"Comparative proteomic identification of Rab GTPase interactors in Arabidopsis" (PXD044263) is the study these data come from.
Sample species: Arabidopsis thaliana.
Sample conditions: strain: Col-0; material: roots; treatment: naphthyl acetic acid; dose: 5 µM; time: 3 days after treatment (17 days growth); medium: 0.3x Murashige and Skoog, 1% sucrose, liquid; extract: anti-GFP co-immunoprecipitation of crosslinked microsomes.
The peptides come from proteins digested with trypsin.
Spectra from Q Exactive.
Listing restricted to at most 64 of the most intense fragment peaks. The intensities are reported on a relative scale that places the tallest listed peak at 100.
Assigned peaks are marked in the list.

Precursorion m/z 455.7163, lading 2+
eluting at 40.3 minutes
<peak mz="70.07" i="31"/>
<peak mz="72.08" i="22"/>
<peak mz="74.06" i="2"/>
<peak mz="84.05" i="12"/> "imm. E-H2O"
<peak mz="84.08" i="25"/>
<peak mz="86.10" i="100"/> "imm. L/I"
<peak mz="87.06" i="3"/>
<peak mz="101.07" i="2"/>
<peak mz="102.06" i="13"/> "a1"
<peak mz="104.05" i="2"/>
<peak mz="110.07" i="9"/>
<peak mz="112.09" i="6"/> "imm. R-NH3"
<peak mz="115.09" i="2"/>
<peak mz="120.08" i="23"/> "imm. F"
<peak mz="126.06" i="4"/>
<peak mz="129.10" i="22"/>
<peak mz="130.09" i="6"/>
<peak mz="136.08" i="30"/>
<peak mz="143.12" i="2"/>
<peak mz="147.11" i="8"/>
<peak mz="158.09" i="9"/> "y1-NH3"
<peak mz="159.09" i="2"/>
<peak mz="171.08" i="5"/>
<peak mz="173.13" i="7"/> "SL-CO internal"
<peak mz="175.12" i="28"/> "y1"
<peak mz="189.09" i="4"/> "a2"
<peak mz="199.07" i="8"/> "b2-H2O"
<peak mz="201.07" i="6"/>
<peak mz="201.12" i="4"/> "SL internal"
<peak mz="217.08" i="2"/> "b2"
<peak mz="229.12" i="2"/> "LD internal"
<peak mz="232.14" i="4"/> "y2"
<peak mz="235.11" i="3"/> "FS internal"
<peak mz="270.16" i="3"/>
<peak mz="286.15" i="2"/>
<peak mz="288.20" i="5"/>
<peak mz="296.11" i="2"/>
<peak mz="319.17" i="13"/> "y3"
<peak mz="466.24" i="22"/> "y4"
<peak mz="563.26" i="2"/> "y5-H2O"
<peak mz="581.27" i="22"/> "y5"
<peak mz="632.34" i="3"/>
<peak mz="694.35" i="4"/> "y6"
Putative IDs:
1. ESLDFSGR (99%)
PTMs: none
Molecular formula: C38H59N11O15
Monoisotopic mass: 909.4192 Da
Share of listed intensity explained: 59%
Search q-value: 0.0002
Protein match: ABC transporter G family member 34 (ABCG34, Q7PC87)
Protein positions: 266-273
Protein's organism: Arabidopsis thaliana
Order not shown by the fragments: E1-S2